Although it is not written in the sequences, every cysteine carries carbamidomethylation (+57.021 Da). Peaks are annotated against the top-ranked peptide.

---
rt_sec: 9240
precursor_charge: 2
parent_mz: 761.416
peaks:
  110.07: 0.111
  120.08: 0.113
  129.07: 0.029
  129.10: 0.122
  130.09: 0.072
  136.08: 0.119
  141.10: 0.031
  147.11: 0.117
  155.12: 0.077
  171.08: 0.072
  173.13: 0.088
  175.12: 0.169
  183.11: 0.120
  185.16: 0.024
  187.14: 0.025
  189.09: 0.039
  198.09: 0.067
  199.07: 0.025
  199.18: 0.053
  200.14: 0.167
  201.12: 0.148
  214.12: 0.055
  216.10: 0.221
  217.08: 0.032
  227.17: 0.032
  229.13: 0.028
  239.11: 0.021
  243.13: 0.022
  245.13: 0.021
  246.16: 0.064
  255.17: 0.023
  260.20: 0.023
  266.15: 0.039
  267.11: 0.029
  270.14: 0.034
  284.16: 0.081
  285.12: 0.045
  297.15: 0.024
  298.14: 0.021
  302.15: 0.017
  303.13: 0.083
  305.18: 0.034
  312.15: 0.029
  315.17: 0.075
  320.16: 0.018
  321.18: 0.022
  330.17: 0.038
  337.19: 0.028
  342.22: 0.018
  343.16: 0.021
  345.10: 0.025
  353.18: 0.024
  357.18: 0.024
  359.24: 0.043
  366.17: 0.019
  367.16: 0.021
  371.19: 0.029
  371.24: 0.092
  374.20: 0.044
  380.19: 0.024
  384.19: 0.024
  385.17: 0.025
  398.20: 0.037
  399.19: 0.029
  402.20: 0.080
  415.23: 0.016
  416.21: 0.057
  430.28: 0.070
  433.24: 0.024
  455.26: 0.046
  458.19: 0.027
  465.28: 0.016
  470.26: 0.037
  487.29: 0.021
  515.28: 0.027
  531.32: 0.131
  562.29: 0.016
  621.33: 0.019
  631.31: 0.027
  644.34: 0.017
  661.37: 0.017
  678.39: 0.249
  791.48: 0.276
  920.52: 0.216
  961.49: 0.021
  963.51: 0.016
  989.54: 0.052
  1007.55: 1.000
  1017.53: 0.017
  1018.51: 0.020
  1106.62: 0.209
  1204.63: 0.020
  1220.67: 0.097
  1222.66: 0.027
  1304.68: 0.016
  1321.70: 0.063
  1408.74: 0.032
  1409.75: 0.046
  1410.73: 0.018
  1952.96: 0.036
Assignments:
  175.12 y1
  246.16 y2
  359.24 y3
  430.28 y4
  531.32 y5
  678.39 y6
  791.48 y7
  920.52 y8
  1007.55 y9
  1106.62 y10
  1220.67 y11
  1321.70 y12
  1408.74 y13
  201.12 b2
  416.21 b4
  515.28 b5
  342.22 y3-NH3
  989.54 y9-H2O
  1304.68 y12-NH3
  183.11 b2-H2O
  284.16 b3-H2O
  398.20 b4-H2O
  399.19 b4-NH3
  173.13 a2
  487.29 a5
  171.08 internal ST-H2O
  189.09 internal ST
  198.09 internal TN-H2O
  199.07 internal SE-H2O
  214.12 internal NV
  216.10 internal TN
  217.08 internal SE
  243.13 internal EL
  285.12 internal STN-H2O
  297.15 internal TNV-H2O
  302.15 internal FTA-H2O
  303.13 internal STN
  312.15 internal SEL-H2O
  315.17 internal TNV
  320.16 internal FTA
  330.17 internal SEL
  402.20 internal STNV
  433.24 internal LFTA
  120.08 Imm-F
Peptide: ISTNVSELFTAIAR - 0.99
Explained intensity: 67% | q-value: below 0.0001 | Protein match: Putative rab5 (A0A3Q0KES8) | Organism: Schistosoma mansoni

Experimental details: Sample species: Schistosoma mansoni. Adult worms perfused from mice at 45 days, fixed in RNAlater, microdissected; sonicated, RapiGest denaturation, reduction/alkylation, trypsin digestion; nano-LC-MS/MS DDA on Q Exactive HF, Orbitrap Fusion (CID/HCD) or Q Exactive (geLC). The protein sample was treated with trypsin for digestion.